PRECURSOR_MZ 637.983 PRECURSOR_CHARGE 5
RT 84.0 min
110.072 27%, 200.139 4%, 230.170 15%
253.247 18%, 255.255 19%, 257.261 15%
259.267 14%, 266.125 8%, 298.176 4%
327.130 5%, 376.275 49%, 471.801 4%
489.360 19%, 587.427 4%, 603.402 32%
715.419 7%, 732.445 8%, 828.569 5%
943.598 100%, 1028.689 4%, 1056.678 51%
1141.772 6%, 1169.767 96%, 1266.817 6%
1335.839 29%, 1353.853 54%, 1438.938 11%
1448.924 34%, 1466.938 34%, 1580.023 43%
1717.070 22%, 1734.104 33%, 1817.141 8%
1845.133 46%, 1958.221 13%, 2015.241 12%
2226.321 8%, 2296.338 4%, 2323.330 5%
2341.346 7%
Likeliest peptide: (tmt)-K(tmt)LQDILPSIIHQLGPDNLENLK(tmt) (99%)
Modified residues: a TMT 6/10/11-plex tag on the N-terminus, a TMT 6/10/11-plex tag on K1 and a TMT 6/10/11-plex tag on K22
Calculated mass: 3184.8792 Da
Residues whose order the peaks leave open: L2-Q3, P15-N17
Annotated peaks: 376.275 = y(1) +K(tmt) | 489.360 = y(2) +L | 603.402 = y(3) +N | 732.445 = y(4) +E | 587.427 = b(1) +(tmt)-K(tmt) | 828.569 = b(3) +LQ | 943.598 = b(4) +D | 1056.678 = b(5) +I | 1169.767 = b(6) +L | 1266.817 = b(7) +P | 1353.853 = b(8) +S | 1466.938 = b(9) +I | 1580.023 = b(10) +I | 1717.070 = b(11) +H | 1845.133 = b(12) +Q | 1958.221 = b(13) +L | 2015.241 = b(14) +G | 2341.346 = b(17) +PDN | 715.419 = y(4)-17 | 1335.839 = b(8)-18 | 1448.924 = b(9)-18 | 1028.689 = a(5) | 1141.772 = a(6) | 1438.938 = a(9) | 1817.141 = a(12) | 266.125 = internal-HQ | 298.176 = internal-LPS | 327.130 = internal-PDN | 110.072 = immonium H | 230.170 = tag ion

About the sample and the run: Sample source (organism): Lathyrus oleraceus subsp. oleraceus. Sample conditions: material: seed protein isolate. Digest: trypsin. Acquired on Q Exactive.